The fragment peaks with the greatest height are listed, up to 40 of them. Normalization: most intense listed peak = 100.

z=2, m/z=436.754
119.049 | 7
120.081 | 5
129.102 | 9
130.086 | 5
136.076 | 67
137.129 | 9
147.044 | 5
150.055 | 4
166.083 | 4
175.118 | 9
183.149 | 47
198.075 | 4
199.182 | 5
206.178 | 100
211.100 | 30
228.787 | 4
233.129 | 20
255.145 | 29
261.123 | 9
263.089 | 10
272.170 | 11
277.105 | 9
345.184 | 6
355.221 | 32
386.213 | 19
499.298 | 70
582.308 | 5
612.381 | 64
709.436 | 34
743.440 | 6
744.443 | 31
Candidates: {"YPLINPR": 0.99}
Modifications: none | Monoisotopic mass: 871.4916 Da | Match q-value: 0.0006 | Source protein: Vitamin B12-dependent ribonucleoside-diphosphate reductase (rnr, E7FHX6) | Location: 854-860 | Organism: Pyrococcus furiosus | Observed mass: 871.493 Da | Residues whose order the peaks leave open: none
Peak annotations: 499.298: y4 | 136.076: imm Y | 612.381: y5 | 709.436: y6 | 355.221: y6^2 | 255.145: y2-NH3 | 233.129: a2 | 386.213: y3 | 272.170: y2 | 175.118: y1 | 261.123: b2

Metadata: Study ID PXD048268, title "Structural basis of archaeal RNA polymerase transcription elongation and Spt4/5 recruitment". The sample originates from Pyrococcus furiosus. Experimental condition: strain: HisOnly; material: His-tag affinity eluate from cell lysate; genotype: plasmid expressing 6xHis-tag only; treatment: pulldown bait: His-tag only (control); time: 12 hours growth; medium: half-strength SME with yeast extract, peptone, pyruvate; setting: 95 °C, anaerobic. Proteolytic enzyme: trypsin. Measurements were performed with Q Exactive HF as the instrument.